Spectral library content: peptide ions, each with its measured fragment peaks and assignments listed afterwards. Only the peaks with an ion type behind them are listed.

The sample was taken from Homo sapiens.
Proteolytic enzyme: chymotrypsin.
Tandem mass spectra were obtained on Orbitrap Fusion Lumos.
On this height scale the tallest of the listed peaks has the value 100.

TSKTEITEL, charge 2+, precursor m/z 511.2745
102.055 ... 47 [immonium E]
132.102 ... 88 [y(1)+]
161.091 ... 11 [a(2)+]
189.086 ... 18 [b(2)+]
203.102 ... 21 [int(TE-CO)]
213.088 ... 9 [int(TE-H2O)]
231.097 ... 54 [int(TE)]
243.133 ... 100 [y(2)-H2O+]
261.142 ... 14 [y(2)+]
344.180 ... 14 [y(3)-H2O+]
362.191 ... 14 [y(3)+]
372.199 ... 16 [b(7)-H2O++]
381.205 ... 8 [b(7)++]
418.229 ... 8 [b(4)+]
436.719 ... 12 [b(8)-H2O++]
445.228 ... 7 [int(TEIT)]
529.256 ... 11 [b(5)-H2O+]
547.271 ... 20 [b(5)+]
642.341 ... 13 [b(6)-H2O+]
660.353 ... 39 [b(6)+]
743.395 ... 30 [b(7)-H2O+]
761.402 ... 24 [b(7)+]
833.456 ... 13 [y(7)+]
872.431 ... 14 [b(8)-H2O+]
890.448 ... 30 [b(8)+]
Match confidence: 99%

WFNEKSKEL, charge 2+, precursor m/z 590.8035
132.101 ... 12 [y(1)+]
159.091 ... 100 [immonium W]
216.133 ... 11 [int(KS)]
243.134 ... 49 [y(2)-H2O+]
261.141 ... 17 [y(2)+]
306.160 ... 92 [a(2)+]
334.154 ... 26 [b(2)+]
476.270 ... 17 [y(4)+]
497.763 ... 12 [y(8)++]
516.742 ... 30 [b(8)-NH3++]
525.256 ... 37 [b(8)++]
582.292 ... 80 [p-NH3++]
604.366 ... 18 [y(5)+]
733.406 ... 13 [y(6)+]
775.338 ... 10 [b(6)-NH3+]
792.360 ... 12 [b(6)+]
830.433 ... 10 [y(7)-NH3+]
847.449 ... 79 [y(7)+]
920.453 ... 12 [b(7)+]
994.520 ... 44 [y(8)+]
Match confidence: 99%

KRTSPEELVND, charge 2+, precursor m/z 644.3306
102.055 ... 7 [immonium E]
231.061 ... 34 [y(2)-NH3+]
248.087 ... 65 [y(2)+]
414.713 ... 33 [b(7)++]
462.251 ... 13 [b(8)-H2O++]
471.255 ... 100 [b(8)++]
520.785 ... 32 [b(9)++]
569.295 ... 18 [b(10)-NH3++]
577.808 ... 16 [b(10)++]
635.811 ... 39 [p-NH3++]
699.370 ... 17 [b(6)+]
828.416 ... 42 [b(7)+]
941.508 ... 57 [b(8)+]
1012.570 ... 27 [a(9)+]
1040.568 ... 60 [b(9)+]
Match confidence: 99%